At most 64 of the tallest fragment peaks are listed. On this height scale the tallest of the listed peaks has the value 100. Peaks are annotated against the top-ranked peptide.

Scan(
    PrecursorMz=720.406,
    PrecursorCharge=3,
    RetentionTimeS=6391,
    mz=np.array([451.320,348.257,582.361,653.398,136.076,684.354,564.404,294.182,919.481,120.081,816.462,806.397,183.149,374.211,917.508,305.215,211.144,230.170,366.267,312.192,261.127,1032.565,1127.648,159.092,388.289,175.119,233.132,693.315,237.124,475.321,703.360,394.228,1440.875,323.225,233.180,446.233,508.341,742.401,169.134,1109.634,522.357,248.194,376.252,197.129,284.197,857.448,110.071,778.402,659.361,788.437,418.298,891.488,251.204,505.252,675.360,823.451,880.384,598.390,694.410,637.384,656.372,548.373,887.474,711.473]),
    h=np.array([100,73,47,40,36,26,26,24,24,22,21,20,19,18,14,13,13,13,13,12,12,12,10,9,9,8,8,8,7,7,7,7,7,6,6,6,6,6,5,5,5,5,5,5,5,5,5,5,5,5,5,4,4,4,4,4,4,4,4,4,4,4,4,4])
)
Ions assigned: y1+ +K(tmtpro) = 451.320, y2+ +M = 582.361, y3+ +A = 653.398, y4+ +Y = 816.462, y5+ +T = 917.508, y7+ +PL = 1127.648, b2+ +M(ox)L = 261.127, b3+ +L = 374.211, b4+ +M = 505.252, b6+ +MG = 693.315, b7+ +L = 806.397, b8+ +L = 919.481, b9+ +L = 1032.565, y7-H2O+ = 1109.634, b2-CH4SO+ = 197.129, b7-CH4SO+ = 742.401, a2+ = 233.132, a7+ = 778.402, a8+ = 891.488, internal-LP-CO = 183.149, internal-LP = 211.144, internal-GLL = 284.197, internal-PLT-H2O = 294.182, internal-PLT = 312.192, imm Y = 136.076, intact tag = 305.215
Potential peptides: {"M(ox)LLMMGLLLPLTYAMK(tmtpro)": "99%"}
Elemental formula: C93[13C]7H172N18[15N]2O23S4
Theoretical neutral mass: 2158.1963 Da
Share of listed intensity explained: 58%
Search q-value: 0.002
Measured neutral mass: 2158.196 Da

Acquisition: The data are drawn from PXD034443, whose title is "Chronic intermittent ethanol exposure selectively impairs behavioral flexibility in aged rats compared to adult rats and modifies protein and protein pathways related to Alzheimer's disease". Species: Rattus norvegicus. Sample conditions: material: hippocampus; time: young adult (8 weeks old at start); tmt mix: ethanol gavage and water gavage rats; fraction: 11. Cleavage enzyme: trypsin. Mass spectrometer used: Q Exactive HF.